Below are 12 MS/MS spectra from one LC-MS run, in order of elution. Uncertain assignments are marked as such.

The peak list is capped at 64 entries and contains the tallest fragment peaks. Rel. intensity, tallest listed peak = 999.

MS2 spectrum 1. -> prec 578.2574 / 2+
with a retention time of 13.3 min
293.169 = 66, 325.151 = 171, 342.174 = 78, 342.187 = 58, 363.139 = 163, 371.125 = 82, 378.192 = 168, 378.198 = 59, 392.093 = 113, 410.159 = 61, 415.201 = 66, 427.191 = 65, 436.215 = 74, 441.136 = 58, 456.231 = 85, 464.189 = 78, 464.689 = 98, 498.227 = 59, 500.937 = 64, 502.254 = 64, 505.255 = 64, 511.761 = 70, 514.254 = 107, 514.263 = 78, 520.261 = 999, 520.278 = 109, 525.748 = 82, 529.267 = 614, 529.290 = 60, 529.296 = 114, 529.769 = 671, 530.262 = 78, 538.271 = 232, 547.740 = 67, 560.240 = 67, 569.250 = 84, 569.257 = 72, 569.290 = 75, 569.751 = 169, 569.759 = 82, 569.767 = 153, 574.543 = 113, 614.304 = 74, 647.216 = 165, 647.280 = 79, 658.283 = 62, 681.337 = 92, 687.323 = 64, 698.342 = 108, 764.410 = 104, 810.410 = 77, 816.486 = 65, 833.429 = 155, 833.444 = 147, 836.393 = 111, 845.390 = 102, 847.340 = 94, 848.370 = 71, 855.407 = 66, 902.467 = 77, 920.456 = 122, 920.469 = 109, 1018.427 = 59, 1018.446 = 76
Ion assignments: 378.198 [y(4)]; 658.283 [y(6)]; 1018.446 [y(10)]; 498.227 [b(5)]; 833.429 [y(9)-H3PO4]; 920.469 [y(10)-H3PO4]; 647.216 [b(6)-H2O]; 847.340 [b(8)-H2O]; 529.267 [precursor-H3PO4++]; 569.250 [precursor-H2O++]; 569.751 [precursor-NH3++]; 441.136 [internal SSVS(ph)]; 529.769 [precursor-H3PO4++ iso1]
Candidates, best first: {"HSSSVS(ph)LSSGK": "25%", "HSS(ph)SVSLSSGK": "25%", "HS(ph)SSVSLSSGK": "10%", "HSSS(ph)VSLSSGK": "10%"}

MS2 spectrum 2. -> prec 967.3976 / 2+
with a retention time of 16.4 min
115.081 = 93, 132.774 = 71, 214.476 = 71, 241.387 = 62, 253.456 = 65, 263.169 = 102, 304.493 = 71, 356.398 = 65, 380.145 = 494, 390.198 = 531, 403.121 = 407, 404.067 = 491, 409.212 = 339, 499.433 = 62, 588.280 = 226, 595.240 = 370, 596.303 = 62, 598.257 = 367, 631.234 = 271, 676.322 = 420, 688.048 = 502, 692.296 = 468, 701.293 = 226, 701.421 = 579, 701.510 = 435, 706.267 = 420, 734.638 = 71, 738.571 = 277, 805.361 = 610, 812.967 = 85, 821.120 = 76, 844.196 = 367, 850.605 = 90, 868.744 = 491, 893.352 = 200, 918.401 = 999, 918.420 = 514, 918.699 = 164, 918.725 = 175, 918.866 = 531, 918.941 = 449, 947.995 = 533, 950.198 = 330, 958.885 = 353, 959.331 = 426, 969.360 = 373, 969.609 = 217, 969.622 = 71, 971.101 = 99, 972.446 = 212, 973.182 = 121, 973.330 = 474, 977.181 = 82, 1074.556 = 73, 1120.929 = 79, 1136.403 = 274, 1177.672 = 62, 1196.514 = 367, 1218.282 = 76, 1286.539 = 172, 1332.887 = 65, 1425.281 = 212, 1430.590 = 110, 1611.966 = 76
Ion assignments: 380.145 [b(3)]; 706.267 [b(7)]; 1136.403 [b(11)]; 631.234 [b(6)-H2O]; 918.401 [precursor-H3PO4++]; 958.885 [precursor-NH3++]
Candidates, best first: {"YESGPDGGEEDGTGS(ph)LKR": "35%", "YESGPDGGEEDGT(ph)GSLKR": "25%"}

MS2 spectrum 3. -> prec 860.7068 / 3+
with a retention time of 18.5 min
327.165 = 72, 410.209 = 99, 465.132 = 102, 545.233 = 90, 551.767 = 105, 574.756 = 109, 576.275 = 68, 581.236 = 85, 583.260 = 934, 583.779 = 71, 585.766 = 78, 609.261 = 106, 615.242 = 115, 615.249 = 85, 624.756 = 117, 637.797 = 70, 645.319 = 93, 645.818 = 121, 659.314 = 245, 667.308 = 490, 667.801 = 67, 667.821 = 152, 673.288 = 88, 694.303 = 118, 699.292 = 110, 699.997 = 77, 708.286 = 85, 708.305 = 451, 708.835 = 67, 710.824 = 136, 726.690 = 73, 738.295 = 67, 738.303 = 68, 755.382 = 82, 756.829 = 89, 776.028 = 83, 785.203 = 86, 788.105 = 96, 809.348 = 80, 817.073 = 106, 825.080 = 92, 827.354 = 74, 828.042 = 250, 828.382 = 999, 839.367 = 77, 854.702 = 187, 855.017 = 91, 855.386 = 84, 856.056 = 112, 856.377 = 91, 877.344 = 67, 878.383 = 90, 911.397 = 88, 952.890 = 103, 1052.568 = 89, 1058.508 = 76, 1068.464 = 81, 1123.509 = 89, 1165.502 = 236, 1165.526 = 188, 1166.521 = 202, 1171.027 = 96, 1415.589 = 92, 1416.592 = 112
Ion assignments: 609.261 [y(5)]; 738.303 [y(6)]; 809.348 [y(7)]; 1068.464 [y(10)]; 1165.526 [y(11)]; 583.260 [y(11)++]; 667.308 [y(13)++]; 710.824 [y(14)++]; 1058.508 [y(20)++]; 465.132 [b(4)]; 1415.589 [b(13)]; 708.305 [b(13)++]; 756.829 [b(14)++]; 574.756 [y(11)-NH3++]; 615.249 [b(11)-H2O++]; 659.314 [b(13)-H3PO4++]; 699.292 [b(13)-H2O++]; 827.354 [b(16)-NH3++]; 828.042 [precursor-H3PO4+++]; 854.702 [precursor-H2O+++]; 855.017 [precursor-NH3+++]; 327.165 [internal ASPA]; 1166.521 [y(11) iso1]; 1416.592 [b(13) iso1]
Candidates, best first: {"AS(ph)PEPQRENASPAPGTTAEEAM(ox)SR": "85%"}
PTMs: phosphorylation on S2 and oxidation on M22
Chemical formula: C100H163N32O44PS
Error: +1.0 ppm
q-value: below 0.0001

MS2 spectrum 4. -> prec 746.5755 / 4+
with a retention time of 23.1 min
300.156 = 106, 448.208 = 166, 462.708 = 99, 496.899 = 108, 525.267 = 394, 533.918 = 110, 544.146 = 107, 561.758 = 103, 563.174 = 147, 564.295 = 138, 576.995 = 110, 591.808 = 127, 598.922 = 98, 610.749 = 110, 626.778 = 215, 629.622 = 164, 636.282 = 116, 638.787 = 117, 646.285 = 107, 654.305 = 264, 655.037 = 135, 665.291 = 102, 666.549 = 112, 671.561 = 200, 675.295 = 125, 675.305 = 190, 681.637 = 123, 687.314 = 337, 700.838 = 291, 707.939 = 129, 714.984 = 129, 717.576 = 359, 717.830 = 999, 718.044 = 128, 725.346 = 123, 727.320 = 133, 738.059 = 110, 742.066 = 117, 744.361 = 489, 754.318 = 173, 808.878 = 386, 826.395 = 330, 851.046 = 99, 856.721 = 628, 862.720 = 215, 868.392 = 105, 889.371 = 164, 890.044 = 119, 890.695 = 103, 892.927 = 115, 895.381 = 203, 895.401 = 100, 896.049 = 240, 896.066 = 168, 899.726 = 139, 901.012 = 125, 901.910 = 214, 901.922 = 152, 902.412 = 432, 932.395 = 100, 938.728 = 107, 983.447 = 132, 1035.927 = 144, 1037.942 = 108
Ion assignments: 564.295 [y(10)++]; 700.838 [y(13)++]; 744.361 [y(14)++]; 808.878 [y(15)++]; 901.910 [y(17)++]; 1035.927 [y(19)++]; 895.381 [y(26)+++]; 300.156 [b(3)]; 525.267 [b(6)]; 654.305 [b(7)]; 725.346 [b(8)]; 826.395 [b(9)]; 742.066 [precursor-H2O++++]; 902.412 [y(17)++ iso1]
Candidates, best first: {"VAEPGAEATSS(ph)TGEESGSEHPPAVPMHNK": "40%", "VAEPGAEATS(ph)STGEESGSEHPPAVPMHNK": "25%", "VAEPGAEATSST(ph)GEESGSEHPPAVPMHNK": "20%"}

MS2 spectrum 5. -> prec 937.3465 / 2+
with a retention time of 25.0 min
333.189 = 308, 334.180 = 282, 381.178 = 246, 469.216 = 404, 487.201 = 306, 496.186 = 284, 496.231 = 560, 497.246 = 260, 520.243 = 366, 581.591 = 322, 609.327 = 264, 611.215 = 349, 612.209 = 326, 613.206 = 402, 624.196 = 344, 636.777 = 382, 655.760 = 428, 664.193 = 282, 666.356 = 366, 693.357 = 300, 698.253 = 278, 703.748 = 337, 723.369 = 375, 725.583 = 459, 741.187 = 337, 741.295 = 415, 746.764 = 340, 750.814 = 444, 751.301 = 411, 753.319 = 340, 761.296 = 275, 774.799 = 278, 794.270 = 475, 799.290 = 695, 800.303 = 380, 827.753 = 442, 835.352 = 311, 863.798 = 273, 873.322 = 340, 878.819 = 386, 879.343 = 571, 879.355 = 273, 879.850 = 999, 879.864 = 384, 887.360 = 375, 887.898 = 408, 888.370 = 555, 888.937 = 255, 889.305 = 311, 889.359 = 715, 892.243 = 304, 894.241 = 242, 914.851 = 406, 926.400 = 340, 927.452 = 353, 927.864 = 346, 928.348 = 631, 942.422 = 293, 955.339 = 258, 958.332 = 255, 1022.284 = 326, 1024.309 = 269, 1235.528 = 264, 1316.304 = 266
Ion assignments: 609.327 [y(5)]; 666.356 [y(6)]; 723.369 [y(7)]; 799.290 [y(14)++]; 611.215 [b(5)]; 1022.284 [b(8)]; 746.764 [y(13)-H2O++]; 888.370 [precursor-H3PO4++]; 928.348 [precursor-H2O++]
Candidates, best first: {"FESC(cam)SS(ph)DEEGGLYEGK": "65%", "FESC(cam)S(ph)SDEEGGLYEGK": "25%", "FES(ph)C(cam)SSDEEGGLYEGK": "10%"}

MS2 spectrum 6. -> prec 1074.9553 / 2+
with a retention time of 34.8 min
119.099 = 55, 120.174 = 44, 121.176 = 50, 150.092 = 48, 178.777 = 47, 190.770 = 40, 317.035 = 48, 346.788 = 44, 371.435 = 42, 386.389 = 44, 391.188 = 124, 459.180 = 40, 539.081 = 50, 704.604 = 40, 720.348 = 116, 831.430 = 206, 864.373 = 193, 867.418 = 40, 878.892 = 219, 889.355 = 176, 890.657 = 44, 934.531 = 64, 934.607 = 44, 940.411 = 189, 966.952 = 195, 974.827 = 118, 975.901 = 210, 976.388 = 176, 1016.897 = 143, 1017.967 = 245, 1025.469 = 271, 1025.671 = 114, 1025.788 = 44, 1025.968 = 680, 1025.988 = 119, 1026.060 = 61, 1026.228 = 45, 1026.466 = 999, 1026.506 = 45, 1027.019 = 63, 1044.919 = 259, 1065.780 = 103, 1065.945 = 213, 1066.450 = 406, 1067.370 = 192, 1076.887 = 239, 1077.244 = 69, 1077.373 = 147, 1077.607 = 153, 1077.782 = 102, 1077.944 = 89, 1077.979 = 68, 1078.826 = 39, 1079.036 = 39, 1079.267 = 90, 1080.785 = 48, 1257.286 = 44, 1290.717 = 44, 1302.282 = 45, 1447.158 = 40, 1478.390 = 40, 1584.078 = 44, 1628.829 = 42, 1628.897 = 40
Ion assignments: 391.188 [y(3)]; 975.901 [y(16)++]; 831.430 [b(7)]; 1025.968 [precursor-H3PO4++]; 1065.945 [precursor-H2O++]; 1066.450 [precursor-NH3++]
Candidates, best first: {"TPFKDEIDEFANS(ph)PSEDK": "30%", "TPFKDEIDEFANSPS(ph)EDK": "25%"}

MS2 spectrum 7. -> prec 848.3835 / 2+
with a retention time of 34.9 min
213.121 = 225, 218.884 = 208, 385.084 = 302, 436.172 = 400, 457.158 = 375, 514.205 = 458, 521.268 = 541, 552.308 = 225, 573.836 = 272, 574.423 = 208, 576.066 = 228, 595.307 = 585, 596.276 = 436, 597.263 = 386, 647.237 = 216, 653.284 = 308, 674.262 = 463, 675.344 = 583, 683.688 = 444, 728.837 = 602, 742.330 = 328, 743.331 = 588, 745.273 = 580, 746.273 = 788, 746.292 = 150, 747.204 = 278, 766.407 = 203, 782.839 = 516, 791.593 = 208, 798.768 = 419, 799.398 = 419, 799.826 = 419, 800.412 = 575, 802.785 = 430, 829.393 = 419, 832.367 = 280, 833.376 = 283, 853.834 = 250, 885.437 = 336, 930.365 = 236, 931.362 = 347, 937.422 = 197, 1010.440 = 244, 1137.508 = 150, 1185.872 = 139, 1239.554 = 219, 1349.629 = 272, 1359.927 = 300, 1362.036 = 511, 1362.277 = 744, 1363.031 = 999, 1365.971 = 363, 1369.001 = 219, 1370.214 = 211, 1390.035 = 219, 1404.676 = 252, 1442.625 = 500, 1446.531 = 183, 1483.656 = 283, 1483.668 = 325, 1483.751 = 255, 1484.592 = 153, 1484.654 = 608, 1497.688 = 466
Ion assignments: 213.121 [y(2)]; 766.407 [y(7)]; 1349.629 [y(11)]; 930.365 [b(7)]; 514.205 [b(8)++]; 1483.656 [b(12)]; 742.330 [b(12)++]; 782.839 [y(13)-NH3++]; 799.398 [precursor-H3PO4++]
Candidates, best first: {"NMTPY(ph)RSPPPYVPP": "45%", "NMTPYRS(ph)PPPYVPP": "40%"}

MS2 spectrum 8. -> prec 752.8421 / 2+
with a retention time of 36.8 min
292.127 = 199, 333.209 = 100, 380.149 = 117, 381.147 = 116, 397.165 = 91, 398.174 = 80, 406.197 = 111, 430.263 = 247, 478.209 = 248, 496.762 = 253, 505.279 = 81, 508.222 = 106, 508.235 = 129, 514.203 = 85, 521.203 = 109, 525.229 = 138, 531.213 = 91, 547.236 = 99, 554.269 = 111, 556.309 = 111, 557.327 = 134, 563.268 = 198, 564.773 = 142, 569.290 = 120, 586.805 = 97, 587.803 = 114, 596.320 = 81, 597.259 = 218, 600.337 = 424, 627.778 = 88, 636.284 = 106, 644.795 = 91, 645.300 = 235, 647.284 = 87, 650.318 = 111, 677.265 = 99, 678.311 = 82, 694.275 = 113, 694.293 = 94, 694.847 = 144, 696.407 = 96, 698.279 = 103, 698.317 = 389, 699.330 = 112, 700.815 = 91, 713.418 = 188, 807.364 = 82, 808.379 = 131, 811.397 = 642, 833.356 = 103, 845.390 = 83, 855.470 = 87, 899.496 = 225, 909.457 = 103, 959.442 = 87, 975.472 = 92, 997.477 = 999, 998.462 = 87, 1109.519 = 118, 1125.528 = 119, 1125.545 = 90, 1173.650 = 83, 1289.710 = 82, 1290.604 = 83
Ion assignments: 333.209 [y(3)]; 430.263 [y(4)]; 597.259 [y(5)]; 698.317 [y(6)]; 811.397 [y(7)]; 406.197 [y(7)++]; 997.477 [y(8)]; 1125.528 [y(9)]; 563.268 [y(9)++]; 644.795 [y(10)++]; 380.149 [b(3)]; 694.275 [b(5)]; 807.364 [b(6)]; 600.337 [y(6)-H3PO4]; 713.418 [y(7)-H3PO4]; 899.496 [y(8)-H3PO4]; 554.269 [y(9)-H2O++]; 636.284 [y(10)-NH3++]; 700.815 [y(11)-NH3++]; 677.265 [b(5)-NH3]; 292.127 [internal YQ]; 478.209 [internal YQW]
Candidates, best first: {"SEYQWITS(ph)PSVK": "98%"}
PTMs: phosphorylation on S8
Chemical formula: C65H98N15O24P
Error: +3.3 ppm
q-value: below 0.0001

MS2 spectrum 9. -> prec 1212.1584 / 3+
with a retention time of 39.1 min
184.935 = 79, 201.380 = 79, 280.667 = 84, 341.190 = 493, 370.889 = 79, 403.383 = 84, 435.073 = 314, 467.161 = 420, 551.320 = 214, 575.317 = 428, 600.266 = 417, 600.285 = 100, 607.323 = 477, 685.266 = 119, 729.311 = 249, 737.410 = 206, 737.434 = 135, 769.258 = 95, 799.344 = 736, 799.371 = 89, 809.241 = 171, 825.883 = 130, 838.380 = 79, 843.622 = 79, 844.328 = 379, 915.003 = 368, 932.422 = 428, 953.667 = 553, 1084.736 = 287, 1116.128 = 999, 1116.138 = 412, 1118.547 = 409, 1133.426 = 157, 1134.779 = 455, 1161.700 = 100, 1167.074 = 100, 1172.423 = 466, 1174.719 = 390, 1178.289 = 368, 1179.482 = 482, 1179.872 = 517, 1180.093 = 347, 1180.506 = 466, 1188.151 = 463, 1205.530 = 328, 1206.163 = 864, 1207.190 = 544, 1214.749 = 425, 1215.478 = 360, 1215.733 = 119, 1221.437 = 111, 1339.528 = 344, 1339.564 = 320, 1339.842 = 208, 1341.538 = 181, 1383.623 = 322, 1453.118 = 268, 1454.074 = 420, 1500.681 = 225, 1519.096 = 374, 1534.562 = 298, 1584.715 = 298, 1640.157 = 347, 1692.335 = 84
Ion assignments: 341.190 [y(3)]; 551.320 [y(5)]; 799.344 [y(14)++]; 1339.528 [y(24)++]; 600.266 [b(6)]; 729.311 [b(7)]; 844.328 [b(8)]; 1383.623 [b(13)]; 1179.482 [precursor-H3PO4+++]; 1206.163 [precursor-H2O+++]
Candidates, best first: {"GAVENEEDLPELSDS(ph)GDEAAWEDEDDADLPHGK": "50%", "GAVENEEDLPELS(ph)DSGDEAAWEDEDDADLPHGK": "40%"}

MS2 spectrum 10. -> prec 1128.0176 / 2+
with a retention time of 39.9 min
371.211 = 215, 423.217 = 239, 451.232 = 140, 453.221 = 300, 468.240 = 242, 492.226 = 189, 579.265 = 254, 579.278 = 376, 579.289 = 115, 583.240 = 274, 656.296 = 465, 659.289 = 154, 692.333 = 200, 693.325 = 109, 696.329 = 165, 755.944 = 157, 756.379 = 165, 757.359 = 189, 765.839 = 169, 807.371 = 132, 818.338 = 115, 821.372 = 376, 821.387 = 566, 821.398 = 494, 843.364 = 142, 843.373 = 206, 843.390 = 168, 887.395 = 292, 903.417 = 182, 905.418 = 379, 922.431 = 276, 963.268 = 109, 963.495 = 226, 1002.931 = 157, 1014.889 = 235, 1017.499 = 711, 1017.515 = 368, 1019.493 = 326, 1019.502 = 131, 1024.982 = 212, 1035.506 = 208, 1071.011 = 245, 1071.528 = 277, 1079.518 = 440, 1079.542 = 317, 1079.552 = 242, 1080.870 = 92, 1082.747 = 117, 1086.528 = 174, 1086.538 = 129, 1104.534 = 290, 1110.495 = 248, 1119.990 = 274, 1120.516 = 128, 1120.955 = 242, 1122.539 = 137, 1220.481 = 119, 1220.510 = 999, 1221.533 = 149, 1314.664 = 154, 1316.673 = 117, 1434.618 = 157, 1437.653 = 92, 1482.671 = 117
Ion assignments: 492.226 [y(4)]; 843.373 [y(7)]; 1220.510 [y(10)]; 1434.618 [y(12)]; 579.278 [b(5)]; 693.325 [b(6)]; 821.372 [b(7)]; 922.431 [b(8)]; 1035.506 [b(9)]; 1122.539 [y(10)-H3PO4]; 1017.499 [b(9)-H2O]; 1104.534 [b(10)-H3PO4]; 1314.664 [b(12)-H3PO4]; 1482.671 [b(13)-NH3]
Candidates, best first: {"(pyro)-QPLEQNQTIS(ph)PLSTYEESK": "65%", "(pyro)-QPLEQNQTISPLS(ph)TYEESK": "15%", "(pyro)-QPLEQNQTISPLST(ph)YEESK": "10%"}

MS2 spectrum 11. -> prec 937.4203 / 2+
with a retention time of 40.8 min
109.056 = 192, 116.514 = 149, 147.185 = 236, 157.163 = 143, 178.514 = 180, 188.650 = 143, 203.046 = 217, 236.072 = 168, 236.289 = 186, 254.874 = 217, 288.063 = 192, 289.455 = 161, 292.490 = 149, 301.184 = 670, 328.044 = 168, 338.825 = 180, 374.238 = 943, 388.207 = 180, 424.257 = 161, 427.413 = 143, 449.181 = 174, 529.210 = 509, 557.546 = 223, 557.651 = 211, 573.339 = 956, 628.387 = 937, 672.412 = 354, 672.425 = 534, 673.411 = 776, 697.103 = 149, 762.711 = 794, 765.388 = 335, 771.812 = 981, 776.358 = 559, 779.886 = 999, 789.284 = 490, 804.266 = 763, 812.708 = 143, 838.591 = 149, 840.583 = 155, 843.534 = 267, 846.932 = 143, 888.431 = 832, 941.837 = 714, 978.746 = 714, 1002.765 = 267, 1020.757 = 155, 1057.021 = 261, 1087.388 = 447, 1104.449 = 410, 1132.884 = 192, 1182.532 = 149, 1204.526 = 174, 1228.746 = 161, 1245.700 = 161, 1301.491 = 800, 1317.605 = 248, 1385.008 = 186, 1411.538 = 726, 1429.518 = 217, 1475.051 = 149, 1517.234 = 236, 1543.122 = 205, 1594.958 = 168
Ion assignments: 301.184 [y(3)]; 1087.388 [y(11)]; 1301.491 [y(13)]; 771.812 [y(15)++]; 573.339 [b(5)]; 672.412 [b(6)]; 1104.449 [y(12)-H3PO4]; 1411.538 [y(14)-H2O]; 888.431 [precursor-H3PO4++]
Candidates, best first: {"FALLQVDSGSGSDS(ph)EPGK": "35%", "FALLQVDSGSGS(ph)DSEPGK": "20%", "FALLQVDSGS(ph)GSDSEPGK": "20%", "FALLQVDS(ph)GSGSDSEPGK": "10%"}

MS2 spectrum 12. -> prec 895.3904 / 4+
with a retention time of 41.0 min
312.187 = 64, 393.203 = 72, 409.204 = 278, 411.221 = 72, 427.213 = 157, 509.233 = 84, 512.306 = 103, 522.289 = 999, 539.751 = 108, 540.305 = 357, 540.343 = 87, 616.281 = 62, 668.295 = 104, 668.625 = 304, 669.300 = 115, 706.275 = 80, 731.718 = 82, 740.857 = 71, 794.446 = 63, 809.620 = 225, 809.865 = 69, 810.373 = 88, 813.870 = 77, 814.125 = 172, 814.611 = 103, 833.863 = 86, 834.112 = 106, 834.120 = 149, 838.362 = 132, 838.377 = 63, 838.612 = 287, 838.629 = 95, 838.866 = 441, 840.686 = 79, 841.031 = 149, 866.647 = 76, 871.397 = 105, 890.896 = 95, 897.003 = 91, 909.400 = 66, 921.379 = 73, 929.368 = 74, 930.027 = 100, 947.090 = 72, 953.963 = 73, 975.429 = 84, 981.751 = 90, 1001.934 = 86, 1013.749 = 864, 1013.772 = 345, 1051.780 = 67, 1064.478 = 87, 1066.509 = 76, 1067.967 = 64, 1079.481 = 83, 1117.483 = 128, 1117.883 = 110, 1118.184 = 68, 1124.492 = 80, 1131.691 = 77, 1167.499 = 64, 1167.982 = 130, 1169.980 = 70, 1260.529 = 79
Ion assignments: 1001.934 [y(17)++]; 668.295 [y(17)+++]; 1167.499 [y(20)++]; 929.368 [y(24)+++]; 1013.749 [y(27)+++]; 1117.483 [y(30)+++]; 838.362 [y(30)++++]; 427.213 [b(4)]; 540.305 [b(5)]; 975.429 [b(27)+++]; 409.204 [b(4)-H2O]; 522.289 [b(5)-H2O]; 512.306 [a(5)]; 890.896 [precursor-H2O++++]; 838.612 [y(30)++++ iso1]; 838.866 [y(30)++++ iso2]
Candidates, best first: {"DLPTIPGVTS(ph)PSSDEPPMEASQSHLRNS(ph)PEDK": "35%", "DLPTIPGVTSPS(ph)SDEPPMEASQSHLRNS(ph)PEDK": "5%"}

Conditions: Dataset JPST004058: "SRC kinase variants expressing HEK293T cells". In terms of species, the sample is from Homo sapiens. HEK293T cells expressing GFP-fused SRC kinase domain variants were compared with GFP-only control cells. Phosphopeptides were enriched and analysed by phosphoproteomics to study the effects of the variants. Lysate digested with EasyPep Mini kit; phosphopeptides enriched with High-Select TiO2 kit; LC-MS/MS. Digestion of the proteins employed trypsin.